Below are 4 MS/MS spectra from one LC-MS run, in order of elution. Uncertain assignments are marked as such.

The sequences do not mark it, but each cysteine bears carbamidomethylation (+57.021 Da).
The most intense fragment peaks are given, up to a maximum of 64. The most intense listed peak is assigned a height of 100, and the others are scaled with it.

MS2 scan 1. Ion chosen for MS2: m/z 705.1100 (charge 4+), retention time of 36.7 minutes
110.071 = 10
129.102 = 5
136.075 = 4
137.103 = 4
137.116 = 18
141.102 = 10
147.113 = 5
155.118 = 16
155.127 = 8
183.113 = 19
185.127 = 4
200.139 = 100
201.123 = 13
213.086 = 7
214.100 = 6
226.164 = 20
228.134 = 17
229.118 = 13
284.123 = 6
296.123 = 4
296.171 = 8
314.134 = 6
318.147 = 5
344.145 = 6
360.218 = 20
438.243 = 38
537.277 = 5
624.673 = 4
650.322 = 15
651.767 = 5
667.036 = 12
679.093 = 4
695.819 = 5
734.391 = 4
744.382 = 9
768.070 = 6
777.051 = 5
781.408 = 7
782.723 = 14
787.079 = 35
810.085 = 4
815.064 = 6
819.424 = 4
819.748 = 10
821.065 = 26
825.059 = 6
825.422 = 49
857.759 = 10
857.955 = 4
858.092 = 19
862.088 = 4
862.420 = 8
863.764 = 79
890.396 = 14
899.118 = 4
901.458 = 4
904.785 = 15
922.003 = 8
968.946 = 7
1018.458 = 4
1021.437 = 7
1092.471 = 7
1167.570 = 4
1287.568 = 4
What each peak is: 110.071 Imm-H | 129.102 y1-H2O | 136.075 Imm-Y | 147.113 y1 | 185.127 internal AL | 200.139 a2 | 201.123 internal ID-CO | 228.134 b2 | 229.118 internal ID | 344.145 internal IDD | 360.218 y5²⁺ | 667.036 y17³⁺ | 734.391 y19³⁺ | 768.070 y20³⁺ | 787.079 y21³⁺ | 825.422 y22³⁺ | 863.764 y23³⁺ | 901.458 y24³⁺ | 922.003 y16²⁺
Top candidate: NIDDGTSDRPYSHALVAGIDRYPRK via the M+1 peak
Est. probability: 0.80
Other contenders: N[Deamidated]IDDGTSDRPYSHALVAGIDRYPRK 0.10
The extra dalton could be deamidation or an isotope peak.

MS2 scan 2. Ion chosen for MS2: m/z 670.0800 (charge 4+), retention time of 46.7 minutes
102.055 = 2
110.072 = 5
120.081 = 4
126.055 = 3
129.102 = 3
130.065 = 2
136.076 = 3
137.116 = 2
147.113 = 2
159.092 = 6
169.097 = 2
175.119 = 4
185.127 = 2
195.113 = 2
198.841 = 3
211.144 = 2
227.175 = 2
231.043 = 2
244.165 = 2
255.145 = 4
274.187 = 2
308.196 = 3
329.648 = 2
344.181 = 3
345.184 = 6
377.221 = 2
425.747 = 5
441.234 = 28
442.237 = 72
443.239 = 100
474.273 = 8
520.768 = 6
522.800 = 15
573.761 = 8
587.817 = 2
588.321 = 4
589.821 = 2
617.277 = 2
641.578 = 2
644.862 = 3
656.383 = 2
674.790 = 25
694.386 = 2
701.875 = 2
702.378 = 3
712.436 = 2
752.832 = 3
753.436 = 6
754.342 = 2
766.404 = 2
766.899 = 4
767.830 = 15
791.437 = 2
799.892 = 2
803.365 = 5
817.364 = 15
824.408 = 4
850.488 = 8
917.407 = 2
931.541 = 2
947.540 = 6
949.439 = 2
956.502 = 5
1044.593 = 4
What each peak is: 102.055 Imm-E | 136.076 Imm-Y | 159.092 Imm-W | 175.119 y1 | 195.113 internal PP | 329.648 b5²⁺ | 377.221 y6²⁺ | 425.747 y7²⁺ | 443.239 y3-NH3 | 474.273 y8²⁺ | 522.800 y9²⁺ | 573.761 b9²⁺ | 617.277 b10²⁺ | 656.383 y5 | 674.790 b11²⁺ | 753.436 y6 | 754.342 b6-NH3 | 766.404 y13²⁺ | 766.899 y13²⁺ isotope | 767.830 b12²⁺ | 817.364 b13²⁺ | 850.488 y7 | 917.407 b7-NH3 | 947.540 y8 | 1044.593 y9
Top candidate: DRDRDLYPDSDWVPPPPPVRER
Est. probability: 0.99

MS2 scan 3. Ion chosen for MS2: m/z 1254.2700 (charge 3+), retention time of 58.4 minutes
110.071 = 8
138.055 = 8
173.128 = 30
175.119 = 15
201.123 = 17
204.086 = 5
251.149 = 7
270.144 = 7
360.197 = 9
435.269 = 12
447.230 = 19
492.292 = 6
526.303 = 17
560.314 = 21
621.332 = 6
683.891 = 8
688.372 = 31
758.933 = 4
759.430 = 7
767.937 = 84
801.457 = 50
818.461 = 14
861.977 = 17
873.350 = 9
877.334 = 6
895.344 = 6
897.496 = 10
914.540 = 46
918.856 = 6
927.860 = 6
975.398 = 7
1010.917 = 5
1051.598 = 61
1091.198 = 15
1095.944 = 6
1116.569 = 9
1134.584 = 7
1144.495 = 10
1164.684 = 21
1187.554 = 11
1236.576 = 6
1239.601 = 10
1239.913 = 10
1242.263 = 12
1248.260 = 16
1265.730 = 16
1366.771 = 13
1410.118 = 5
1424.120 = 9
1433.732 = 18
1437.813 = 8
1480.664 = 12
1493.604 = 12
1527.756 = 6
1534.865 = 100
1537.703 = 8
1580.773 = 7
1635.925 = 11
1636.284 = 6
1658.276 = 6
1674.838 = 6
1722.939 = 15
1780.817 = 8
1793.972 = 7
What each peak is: 110.071 Imm-H | 173.128 a2 | 175.119 y1 | 201.123 b2 | 251.149 internal LH | 270.144 b3-H2O | 360.197 y3 | 447.230 y4 | 492.292 internal HLLQ | 526.303 y9²⁺ | 560.314 y5 | 621.332 internal PATTLH | 683.891 y12²⁺ | 688.372 y6 | 758.933 y14-H2O²⁺ | 759.430 y14-NH3²⁺ | 767.937 y14²⁺ | 801.457 y7 | 818.461 y15²⁺ | 861.977 y16²⁺ | 877.334 b9-H2O | 895.344 b9 | 897.496 y17²⁺ | 914.540 y8 | 918.856 b18-H2O²⁺ | 927.860 b18²⁺ | 975.398 b19-H2O²⁺ | 1010.917 b20-H2O²⁺ | 1051.598 y9 | 1134.584 y22²⁺ | 1164.684 y10 | 1187.554 y34³⁺ | 1248.260 parent-H2O³⁺ | 1265.730 y11 | 1366.771 y12 | 1424.120 b28²⁺ | 1433.732 y27²⁺ | 1437.813 y13 | 1480.664 b29²⁺ | 1493.604 b14 | 1527.756 y29²⁺ | 1534.865 y14 | 1635.925 y15 | 1636.284 y31²⁺ | 1722.939 y16 | 1793.972 y17
Top candidate: TVSSDGCSTPSREEGGCSLASTPATTLHLLQLSGQR
Est. probability: 0.99

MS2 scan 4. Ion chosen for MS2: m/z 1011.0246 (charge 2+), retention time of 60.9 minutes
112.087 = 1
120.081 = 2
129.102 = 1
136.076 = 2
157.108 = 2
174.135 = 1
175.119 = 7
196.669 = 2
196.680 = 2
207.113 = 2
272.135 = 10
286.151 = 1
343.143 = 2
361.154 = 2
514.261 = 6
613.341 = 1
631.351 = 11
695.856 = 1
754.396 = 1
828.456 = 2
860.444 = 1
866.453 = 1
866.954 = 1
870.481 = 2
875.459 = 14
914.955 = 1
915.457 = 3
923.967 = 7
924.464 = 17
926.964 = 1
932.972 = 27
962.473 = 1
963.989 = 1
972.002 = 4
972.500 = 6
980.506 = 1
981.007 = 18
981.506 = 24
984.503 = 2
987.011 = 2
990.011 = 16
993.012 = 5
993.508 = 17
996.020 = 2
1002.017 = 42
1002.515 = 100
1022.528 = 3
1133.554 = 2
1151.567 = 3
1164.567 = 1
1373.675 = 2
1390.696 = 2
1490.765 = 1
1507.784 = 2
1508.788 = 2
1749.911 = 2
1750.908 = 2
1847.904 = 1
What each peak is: 112.087 Imm-R-NH3 | 136.076 Imm-Y | 157.108 y1-H2O | 175.119 y1 | 272.135 b2 | 286.151 y2-NH3 | 514.261 b4 | 613.341 y5-H2O | 631.351 y5 | 695.856 b11²⁺ | 754.396 y12²⁺ | 866.453 y14-H2O²⁺ | 866.954 y14-H2O²⁺ isotope | 870.481 b7 | 875.459 y14²⁺ | 914.955 b15-H2O²⁺ | 915.457 b15-NH3²⁺ | 923.967 b15²⁺ | 924.464 y15-NH3²⁺ | 932.972 y15²⁺ | 981.506 b8-H2O | 1002.017 parent-H2O²⁺ | 1002.515 parent-NH3²⁺ | 1022.528 y8 | 1133.554 y9-H2O | 1151.567 y9 | 1373.675 b11-NH3 | 1390.696 b11 | 1490.765 y12-NH3 | 1507.784 y12 | 1508.788 y12 isotope | 1749.911 y14 | 1750.908 y14 isotope | 1847.904 y15-NH3
Top candidate: RDLESLREYVESQLQR
Est. probability: 0.90

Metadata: The analysed material came from Homo sapiens. Recorded for this sample: strain: HEK293; material: cells; extract: total proteome; method: SILAC labelling; fraction: 07. The proteins had been digested by trypsin. Peptide fragmentation: HCD.